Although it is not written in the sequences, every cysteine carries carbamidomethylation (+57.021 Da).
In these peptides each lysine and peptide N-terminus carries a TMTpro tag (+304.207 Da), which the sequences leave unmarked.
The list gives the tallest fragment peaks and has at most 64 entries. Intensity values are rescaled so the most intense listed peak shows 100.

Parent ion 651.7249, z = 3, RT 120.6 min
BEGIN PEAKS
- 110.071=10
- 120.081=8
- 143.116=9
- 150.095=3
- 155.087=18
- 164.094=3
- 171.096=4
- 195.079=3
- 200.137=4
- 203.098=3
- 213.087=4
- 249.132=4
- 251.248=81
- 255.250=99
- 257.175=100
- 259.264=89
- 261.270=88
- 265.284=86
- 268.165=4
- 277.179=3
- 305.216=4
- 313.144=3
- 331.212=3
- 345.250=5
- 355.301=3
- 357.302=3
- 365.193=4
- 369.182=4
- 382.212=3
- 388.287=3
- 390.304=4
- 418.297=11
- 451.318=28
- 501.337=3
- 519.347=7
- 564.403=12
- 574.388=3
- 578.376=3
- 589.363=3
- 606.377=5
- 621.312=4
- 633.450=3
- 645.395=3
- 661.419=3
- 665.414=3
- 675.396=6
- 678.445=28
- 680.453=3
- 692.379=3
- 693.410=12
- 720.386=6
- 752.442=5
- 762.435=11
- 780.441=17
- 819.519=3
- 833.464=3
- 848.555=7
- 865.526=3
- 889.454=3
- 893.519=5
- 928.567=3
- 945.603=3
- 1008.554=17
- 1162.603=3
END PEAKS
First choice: LTSSSIDPGLNIK
Confidence in the match: 99%
Lower-ranked matches: none in contention
Mods: only the fixed ones
Formula: C74[13C]14H151N17[15N]4O27
Theoretical neutral mass: 1952.1439 Da
Precursor mass error: +4.6 ppm
Backbone bonds with an ion: 11 of 12
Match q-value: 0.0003
Protein match: Deoxynucleotidyltransferase terminal-interacting protein 2 (Dnttip2, G3IG95)
Location: 561-573
Residues whose order the peaks leave open: G9-L10
Annotated peaks: internal PGL = 268.17, tag ion = 305.22, y3-NH3++ = 331.21, a1+ = 390.30, b1+ = 418.30, y1+ = 451.32, b2-H2O+ = 501.34, b2+ = 519.35, y2+ = 564.40, a3+ = 578.38, b3+ = 606.38, y3-NH3+ = 661.42, a4+ = 665.41, b4-H2O+ = 675.40, y3+ = 678.45, b4+ = 693.41, a5+ = 752.44, b5-H2O+ = 762.44, b5+ = 780.44, y5+ = 848.56, a6+ = 865.53, b6+ = 893.52, y6-NH3+ = 928.57, y6+ = 945.60, b7+ = 1008.55

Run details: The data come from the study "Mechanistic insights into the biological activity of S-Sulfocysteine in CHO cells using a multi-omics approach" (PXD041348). Taxon: Cricetulus griseus. Conditions of this sample: run type: fraction series; strain: CHO-K1 GS; material: cells; extract: tryptic peptides, high pH reversed-phase fraction; fraction: fraction 3. Digestion was done with trypsin. Source instrument: timsTOF Pro.